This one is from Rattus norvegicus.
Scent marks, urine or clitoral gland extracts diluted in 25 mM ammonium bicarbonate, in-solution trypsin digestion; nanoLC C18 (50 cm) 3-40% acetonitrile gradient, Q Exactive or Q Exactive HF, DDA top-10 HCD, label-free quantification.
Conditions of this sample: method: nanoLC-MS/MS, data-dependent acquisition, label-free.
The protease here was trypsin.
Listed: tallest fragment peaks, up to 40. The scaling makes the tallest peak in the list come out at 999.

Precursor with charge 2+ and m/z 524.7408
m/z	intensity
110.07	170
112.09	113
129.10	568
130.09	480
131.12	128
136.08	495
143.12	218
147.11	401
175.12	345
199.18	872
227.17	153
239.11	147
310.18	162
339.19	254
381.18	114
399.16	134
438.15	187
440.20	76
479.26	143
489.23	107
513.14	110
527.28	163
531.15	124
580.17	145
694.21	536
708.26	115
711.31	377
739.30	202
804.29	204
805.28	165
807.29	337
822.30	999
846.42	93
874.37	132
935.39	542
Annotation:
| m/z | ion |
|---|---|
| 147.11 | y1 |
| 310.18 | y2 |
| 708.26 | y5 |
| 822.30 | y6 |
| 935.39 | y7 |
| 227.17 | b2 |
| 739.30 | b6 |
| 129.10 | y1-H2O |
| 130.09 | y1-NH3 |
| 804.29 | y6-H2O |
| 805.28 | y6-NH3 |
| 199.18 | a2 |
| 711.31 | a6 |
| 513.14 | internal NSC(cam)E(na) |
| 136.08 | immonium Y |
Peptide: LLNSC(cam)EYK with a sodium ion in place of a proton (+21.982 Da); the site is not settled
Posterior probability: 0.90